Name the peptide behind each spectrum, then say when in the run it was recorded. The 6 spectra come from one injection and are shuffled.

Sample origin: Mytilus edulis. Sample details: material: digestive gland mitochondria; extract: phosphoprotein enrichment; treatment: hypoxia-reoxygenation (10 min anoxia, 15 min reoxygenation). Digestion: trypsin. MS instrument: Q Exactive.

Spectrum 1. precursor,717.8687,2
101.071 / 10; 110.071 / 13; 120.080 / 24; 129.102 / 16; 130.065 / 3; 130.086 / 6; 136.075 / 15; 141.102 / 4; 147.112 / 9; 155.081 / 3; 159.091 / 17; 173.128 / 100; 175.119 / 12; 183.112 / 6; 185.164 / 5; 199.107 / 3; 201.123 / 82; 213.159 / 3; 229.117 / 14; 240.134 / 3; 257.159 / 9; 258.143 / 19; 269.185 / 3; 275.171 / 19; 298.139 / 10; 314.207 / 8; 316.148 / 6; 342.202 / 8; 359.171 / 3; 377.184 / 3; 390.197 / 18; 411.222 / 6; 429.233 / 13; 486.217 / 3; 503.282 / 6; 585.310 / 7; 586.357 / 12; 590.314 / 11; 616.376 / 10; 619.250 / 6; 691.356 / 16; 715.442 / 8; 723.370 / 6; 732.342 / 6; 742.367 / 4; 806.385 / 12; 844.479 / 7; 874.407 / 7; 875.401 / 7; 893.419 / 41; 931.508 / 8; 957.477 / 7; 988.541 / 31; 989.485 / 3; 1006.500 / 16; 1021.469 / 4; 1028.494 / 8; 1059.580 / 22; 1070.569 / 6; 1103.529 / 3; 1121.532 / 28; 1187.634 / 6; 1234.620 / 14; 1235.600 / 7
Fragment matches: 173.128 [a2], 201.123 [b2], 893.419 [y8], 1121.532 [y10], 275.171 [y2], 258.143 [y2-NH3], 390.197 [y3], 129.102 [y1-H2O], 1006.500 [y9], 691.356 [y6], 229.117 [internal-LD], 1234.620 [y11], 429.233 [b4], 806.385 [y7], 590.314 [y5], 101.071 [imm Q], 298.139 [internal-DLS-H2O], 147.112 [y1], 257.159 [y2-H2O], 342.202 [internal-LLD], 314.207 [b3], 875.401 [y8-H2O], 503.282 [y4], 130.086 [y1-NH3], 316.148 [internal-DLS], 183.112 [b2-H2O], 411.222 [b4-H2O], 1103.529 [y10-H2O], 989.485 [y9-NH3]
Shortlist:
  SLLDLSDTSIDQK | 0.99
RT (min): 104.4

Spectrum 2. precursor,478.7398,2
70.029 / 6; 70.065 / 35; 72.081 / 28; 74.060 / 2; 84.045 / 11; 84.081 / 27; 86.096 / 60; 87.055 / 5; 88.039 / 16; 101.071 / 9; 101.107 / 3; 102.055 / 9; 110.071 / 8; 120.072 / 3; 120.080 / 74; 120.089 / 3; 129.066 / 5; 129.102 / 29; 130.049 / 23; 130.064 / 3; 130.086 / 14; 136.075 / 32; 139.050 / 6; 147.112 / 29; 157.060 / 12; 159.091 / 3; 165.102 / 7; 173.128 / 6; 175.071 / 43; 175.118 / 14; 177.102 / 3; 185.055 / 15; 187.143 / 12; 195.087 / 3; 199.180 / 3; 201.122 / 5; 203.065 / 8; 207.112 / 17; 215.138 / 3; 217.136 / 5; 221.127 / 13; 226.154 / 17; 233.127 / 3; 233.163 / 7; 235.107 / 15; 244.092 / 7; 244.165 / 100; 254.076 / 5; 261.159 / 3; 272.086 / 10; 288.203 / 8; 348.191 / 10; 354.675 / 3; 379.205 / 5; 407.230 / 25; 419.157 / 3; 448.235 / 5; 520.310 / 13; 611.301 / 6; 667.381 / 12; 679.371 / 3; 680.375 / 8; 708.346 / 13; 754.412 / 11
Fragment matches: 244.165 [y2], 120.080 [imm F], 86.096 [imm L/I], 175.071 [a2], 70.065 [imm P], 136.075 [imm Y], 129.102 [y1-H2O], 147.112 [y1], 84.081 [imm K-NH3], 407.230 [y3], 207.112 [internal-SF-CO], 226.154 [y2-H2O], 88.039 [a1], 185.055 [b2-H2O], 235.107 [internal-SF], 130.086 [y1-NH3], 520.310 [y4], 667.381 [y5], 754.412 [y6], 348.191 [internal-SFL], 272.086 [b3-H2O], 203.065 [b2], 233.163 [internal-FL-CO], 101.107 [imm K], 261.159 [internal-FL], 419.157 [b4-H2O]
Shortlist:
  DSSFLYPK | 0.99
RT (min): 73.3

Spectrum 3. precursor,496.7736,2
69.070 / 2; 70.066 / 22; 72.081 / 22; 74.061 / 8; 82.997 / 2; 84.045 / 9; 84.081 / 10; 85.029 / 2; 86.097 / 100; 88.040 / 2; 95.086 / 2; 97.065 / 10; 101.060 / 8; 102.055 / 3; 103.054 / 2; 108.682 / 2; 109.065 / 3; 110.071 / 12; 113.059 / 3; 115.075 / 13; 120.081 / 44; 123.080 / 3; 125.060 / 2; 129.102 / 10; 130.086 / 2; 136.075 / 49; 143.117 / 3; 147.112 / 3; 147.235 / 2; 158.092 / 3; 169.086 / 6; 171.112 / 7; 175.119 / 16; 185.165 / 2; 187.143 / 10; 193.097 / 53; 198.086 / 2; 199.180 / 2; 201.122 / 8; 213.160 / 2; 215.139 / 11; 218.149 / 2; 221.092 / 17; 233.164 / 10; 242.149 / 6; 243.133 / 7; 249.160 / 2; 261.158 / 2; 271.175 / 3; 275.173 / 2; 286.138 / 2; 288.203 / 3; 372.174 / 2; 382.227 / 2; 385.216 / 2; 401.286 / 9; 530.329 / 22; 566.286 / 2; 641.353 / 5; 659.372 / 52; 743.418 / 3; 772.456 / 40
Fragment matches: 86.097 [imm L/I], 193.097 [a2], 659.372 [y5], 136.075 [imm Y], 772.456 [y6], 530.329 [y4], 221.092 [b2], 175.119 [y1], 215.139 [internal-LE-CO], 401.286 [y3], 84.045 [imm E-H2O], 243.133 [internal-LE], 271.175 [y2-NH3], 102.055 [imm E], 288.203 [y2], 158.092 [y1-NH3], 372.174 [internal-LEE]
Shortlist:
  GYLEEILR | 0.99
RT (min): 102.0

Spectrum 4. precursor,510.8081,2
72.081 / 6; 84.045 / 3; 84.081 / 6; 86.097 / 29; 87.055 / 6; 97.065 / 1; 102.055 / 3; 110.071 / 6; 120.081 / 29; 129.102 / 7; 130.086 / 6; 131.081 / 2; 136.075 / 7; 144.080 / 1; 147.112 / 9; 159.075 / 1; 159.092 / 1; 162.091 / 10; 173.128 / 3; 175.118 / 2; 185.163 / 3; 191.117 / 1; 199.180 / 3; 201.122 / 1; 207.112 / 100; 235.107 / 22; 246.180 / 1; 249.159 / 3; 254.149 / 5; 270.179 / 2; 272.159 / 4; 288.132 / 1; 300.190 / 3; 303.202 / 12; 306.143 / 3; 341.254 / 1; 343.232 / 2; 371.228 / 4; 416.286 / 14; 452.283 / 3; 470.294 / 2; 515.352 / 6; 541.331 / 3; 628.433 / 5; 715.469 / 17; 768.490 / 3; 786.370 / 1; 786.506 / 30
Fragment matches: 207.112 [a2], 786.506 [y8], 86.097 [imm L/I], 120.081 [imm F], 235.107 [b2], 715.469 [y7], 416.286 [y4], 303.202 [y3], 147.112 [y1], 129.102 [y1-H2O], 72.081 [imm V], 84.081 [imm K-NH3], 130.086 [y1-NH3], 515.352 [y5], 254.149 [internal-ASL-H2O], 628.433 [y6], 371.228 [internal-ASLV], 272.159 [internal-ASL], 306.143 [b3], 300.190 [internal-SLV], 173.128 [internal-SL-CO], 768.490 [y8-H2O], 270.179 [internal-VLG], 131.081 [internal-AS-CO], 159.075 [internal-AS], 201.122 [internal-SL], 246.180 [y2], 288.132 [b3-H2O]
Shortlist:
  SFASLVLGVK | 0.99
RT (min): 104.8

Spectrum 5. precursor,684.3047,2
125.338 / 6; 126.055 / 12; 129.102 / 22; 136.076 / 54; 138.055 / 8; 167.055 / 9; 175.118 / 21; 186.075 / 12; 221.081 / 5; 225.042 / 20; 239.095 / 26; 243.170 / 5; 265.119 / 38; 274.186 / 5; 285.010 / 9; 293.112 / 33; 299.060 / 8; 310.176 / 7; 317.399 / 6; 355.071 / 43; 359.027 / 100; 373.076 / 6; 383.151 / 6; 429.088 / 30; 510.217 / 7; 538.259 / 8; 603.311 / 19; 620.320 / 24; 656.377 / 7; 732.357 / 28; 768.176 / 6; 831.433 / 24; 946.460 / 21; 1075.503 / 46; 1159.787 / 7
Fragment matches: 136.076 [imm Y], 1075.503 [y9], 265.119 [a2], 293.112 [b2], 732.357 [y6], 831.433 [y7], 946.460 [y8], 175.118 [y1], 603.311 [y5], 538.259 [y9²⁺]
Shortlist:
  YEEDVEENGKR | 0.99
RT (min): 22.8

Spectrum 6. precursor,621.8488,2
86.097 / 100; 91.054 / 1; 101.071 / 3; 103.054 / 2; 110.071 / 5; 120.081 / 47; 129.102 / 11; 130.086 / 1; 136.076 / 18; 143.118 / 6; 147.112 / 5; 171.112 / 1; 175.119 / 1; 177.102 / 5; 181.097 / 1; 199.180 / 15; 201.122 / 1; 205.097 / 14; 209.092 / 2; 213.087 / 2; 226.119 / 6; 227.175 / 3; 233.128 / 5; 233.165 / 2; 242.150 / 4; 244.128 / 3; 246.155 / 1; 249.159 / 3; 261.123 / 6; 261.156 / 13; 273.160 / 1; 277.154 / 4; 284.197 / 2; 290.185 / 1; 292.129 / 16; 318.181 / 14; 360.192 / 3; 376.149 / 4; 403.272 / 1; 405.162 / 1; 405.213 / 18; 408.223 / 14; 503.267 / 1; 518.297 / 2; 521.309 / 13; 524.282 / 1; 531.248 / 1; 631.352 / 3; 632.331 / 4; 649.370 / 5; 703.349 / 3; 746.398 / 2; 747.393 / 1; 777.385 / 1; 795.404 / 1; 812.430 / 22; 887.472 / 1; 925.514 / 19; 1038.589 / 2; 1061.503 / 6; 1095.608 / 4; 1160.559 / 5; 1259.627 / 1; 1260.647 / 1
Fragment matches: 86.097 [imm L/I], 120.081 [imm F], 812.430 [y6], 925.514 [y7], 405.213 [internal-IYQ], 136.076 [imm Y], 292.129 [internal-YQ], 199.180 [internal-II-CO], 205.097 [b2], 318.181 [b3], 408.223 [y3], 521.309 [y4], 261.156 [y2], 129.102 [y1-H2O], 143.118 [internal-GI-CO], 177.102 [a2], 649.370 [y5], 147.112 [y1], 1095.608 [y9], 632.331 [y5-NH3], 277.154 [internal-IY], 242.150 [internal-QL], 101.071 [imm Q], 244.128 [y2-NH3], 249.159 [internal-IY-CO], 227.175 [internal-II], 518.297 [internal-IIYQ], 1038.589 [y8], 284.197 [internal-GII], 795.404 [y6-NH3], 171.112 [internal-GI], 290.185 [a3], 130.086 [y1-NH3]
Shortlist:
  FGIIYQLFNK | 0.99
RT (min): 121.6